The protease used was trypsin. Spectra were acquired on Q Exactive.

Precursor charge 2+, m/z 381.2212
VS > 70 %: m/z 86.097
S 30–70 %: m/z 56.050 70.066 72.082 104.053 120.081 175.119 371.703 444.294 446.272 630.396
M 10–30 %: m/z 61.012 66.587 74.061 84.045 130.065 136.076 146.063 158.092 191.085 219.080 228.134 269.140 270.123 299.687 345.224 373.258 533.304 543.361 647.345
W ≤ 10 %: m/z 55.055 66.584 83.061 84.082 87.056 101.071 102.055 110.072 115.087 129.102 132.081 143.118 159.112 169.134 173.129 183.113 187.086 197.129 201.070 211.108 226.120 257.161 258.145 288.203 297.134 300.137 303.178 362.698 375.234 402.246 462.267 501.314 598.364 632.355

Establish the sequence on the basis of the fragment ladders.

The precursor is at m/z 381.2212, its charge is 2+, and its neutral mass is 760.428 Da.

y ladder, read from the C-terminal end, beginning with water plus a proton (19.018):
y1 175.119: +156.101 = R
y3 373.258: +198.139 = perhaps V + V
y4 444.294: +71.036 = A
y5 543.361: +99.067 = V
y6 630.396: +87.035 = S
Subtract the last y ion from the whole peptide (MH+): 131.04 = M

Result: MSVA<198.139>R, incomplete where a mass is shown.

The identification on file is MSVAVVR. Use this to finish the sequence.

- VV: calculated 198.137, observed 198.139
The peptide's calculated mass is 760.427 Da.

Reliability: 99%
Fragment matches: 104.053 imm(M), 72.082 imm(V), 175.119 y1, 630.396 y6, 444.294 y4, 543.361 y5, 191.085 a2, 219.080 b2, 158.092 y1-NH3, 373.258 y3, 201.070 b2-H2O, 258.145 internal SVA, 257.161 y2-NH3, 300.137 b3-H2O